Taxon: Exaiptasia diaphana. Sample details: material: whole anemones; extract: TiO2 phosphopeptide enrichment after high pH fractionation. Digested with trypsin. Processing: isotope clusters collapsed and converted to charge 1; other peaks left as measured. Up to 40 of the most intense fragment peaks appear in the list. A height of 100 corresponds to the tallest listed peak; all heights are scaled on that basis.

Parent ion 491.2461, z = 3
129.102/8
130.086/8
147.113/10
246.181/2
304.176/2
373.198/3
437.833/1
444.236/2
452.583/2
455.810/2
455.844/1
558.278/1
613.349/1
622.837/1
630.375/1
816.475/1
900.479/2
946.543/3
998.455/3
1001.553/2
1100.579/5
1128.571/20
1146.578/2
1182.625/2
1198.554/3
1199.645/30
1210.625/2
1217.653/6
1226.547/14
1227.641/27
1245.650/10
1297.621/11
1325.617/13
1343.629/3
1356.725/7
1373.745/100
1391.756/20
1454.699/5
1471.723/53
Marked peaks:
147.11: y1
246.18: y2
630.38: y5
816.48: y7
1001.55: y9
304.18: b2
998.46: b8
1226.55: b10
1325.62: b11
129.10: y1-18
130.09: y1-17
613.35: y5-17
1217.65: y11-98
1297.62: y11-18
373.20: b3-98
444.24: b4-98
558.28: b5-98
900.48: b8-98
1128.57: b10-98
1227.64: b11-98
1198.55: a10
1471.72: precursor
Sequences that fit:
#1 RFS[+79.9663]ANSVRPMVK - high
Mods: phosphorylation on S3
Formula: C60H103N20O19PS
Share of listed intensity explained: 50%
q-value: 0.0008
Source protein: calcium/calmodulin-dependent protein kinase (A0A913XE70)
Location: 312-323
Residues whose order the peaks leave open: R1-F2, A4-N5, S6-V7, P9-M10